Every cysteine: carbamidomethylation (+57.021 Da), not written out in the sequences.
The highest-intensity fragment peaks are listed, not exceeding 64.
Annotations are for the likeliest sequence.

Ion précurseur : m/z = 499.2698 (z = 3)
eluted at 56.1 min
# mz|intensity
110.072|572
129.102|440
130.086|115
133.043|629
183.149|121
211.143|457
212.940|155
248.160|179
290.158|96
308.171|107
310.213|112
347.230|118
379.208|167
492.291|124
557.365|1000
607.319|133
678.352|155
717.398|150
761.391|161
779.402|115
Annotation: 248.160: y2+ | 347.230: y3+ | 557.365: y5+ | 717.398: y6+ | 308.171: b3+ | 379.208: b4+ | 492.291: b5+ | 607.319: b6+ | 678.352: b7+ | 779.402: b8+ | 129.102: y1-H2O+ | 130.086: y1-NH3+ | 290.158: b3-H2O+ | 761.391: b8-H2O+ | 183.149: int. PL-CO | 211.143: int. PL | 310.213: int. PLV | 110.072: imm H | 133.043: imm C(cam)
Matches:
  GLHAIDATCPLVTK, 99%
Molecular formula: C65H110N18O20S
Precursor mass error: +0.7 ppm
Share of listed intensity explained: 97%
Backbone bonds with an ion: 9 of 13
Measured neutral mass: 1494.788 Da

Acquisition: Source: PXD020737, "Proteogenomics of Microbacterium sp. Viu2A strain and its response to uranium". Sample source (organism): Microbacterium sp. Shotgun proteomics of the bacterium Microbacterium sp. Viu2A exposed to 10 µM uranyl nitrate versus an unexposed control. Cells were sampled 30 min, 4 h and 24 h after exposure, and proteins were identified against a database derived from the strain's complete genome. Sample details: strain: Viu2A. The protease here was trypsin. Run on Q Exactive HF.